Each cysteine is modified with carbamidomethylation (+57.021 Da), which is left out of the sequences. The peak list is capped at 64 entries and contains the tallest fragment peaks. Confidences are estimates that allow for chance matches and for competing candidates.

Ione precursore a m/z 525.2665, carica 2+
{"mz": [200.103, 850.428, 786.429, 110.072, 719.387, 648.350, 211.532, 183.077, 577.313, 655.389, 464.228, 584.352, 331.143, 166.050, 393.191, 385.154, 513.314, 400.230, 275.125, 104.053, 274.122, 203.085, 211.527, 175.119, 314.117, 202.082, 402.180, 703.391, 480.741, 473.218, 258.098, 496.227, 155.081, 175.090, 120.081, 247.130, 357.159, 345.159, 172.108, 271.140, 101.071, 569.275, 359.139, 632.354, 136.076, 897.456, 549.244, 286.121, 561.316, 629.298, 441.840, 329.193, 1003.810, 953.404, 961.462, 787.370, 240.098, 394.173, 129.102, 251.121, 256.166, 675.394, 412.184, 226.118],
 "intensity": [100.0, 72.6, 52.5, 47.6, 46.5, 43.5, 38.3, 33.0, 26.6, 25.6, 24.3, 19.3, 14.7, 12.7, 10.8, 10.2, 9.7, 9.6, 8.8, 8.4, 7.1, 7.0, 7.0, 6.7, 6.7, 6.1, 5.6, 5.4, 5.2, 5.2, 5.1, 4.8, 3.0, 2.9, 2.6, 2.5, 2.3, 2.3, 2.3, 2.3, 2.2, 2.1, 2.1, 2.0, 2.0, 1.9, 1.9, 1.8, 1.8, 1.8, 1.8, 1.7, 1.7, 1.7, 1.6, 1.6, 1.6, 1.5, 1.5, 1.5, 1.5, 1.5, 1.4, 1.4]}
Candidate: AQMAALAAM(ox)R [99%]
Modifications: oxidation on M9 | Theoretical neutral mass: 1048.5158 Da | Error: +2.5 ppm | Protein's organism: Homo sapiens
Peak assignments: 101.071 is immonium Q, 104.053 is immonium M, 172.108 is a2, 175.090 is internal MA-CO, 175.119 is y1, 183.077 is b2-NH3, 200.103 is b2, 203.085 is internal MA, 256.166 is internal AAL, 274.122 is internal MAA, 314.117 is b3-NH3, 329.193 is y3-CH4SO, 331.143 is b3, 385.154 is b4-NH3, 393.191 is y3, 400.230 is y4-CH4SO, 402.180 is b4, 464.228 is y4, 473.218 is b5, 513.314 is y5-CH4SO, 569.275 is b6-NH3, 577.313 is y5, 584.352 is y6-CH4SO, 648.350 is y6, 655.389 is y7-CH4SO, 719.387 is y7, 786.429 is y8-CH4SO, 850.428 is y8, 961.462 is y9-NH3

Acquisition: The sample material stems from Homo sapiens. Experimental condition: strain: U2OS; material: cells; extract: SUMO-modified peptides enriched; method: Q Exactive HF, fractionated; fraction: fraction 6. Cleavage enzyme: trypsin. Fragmentation = HCD.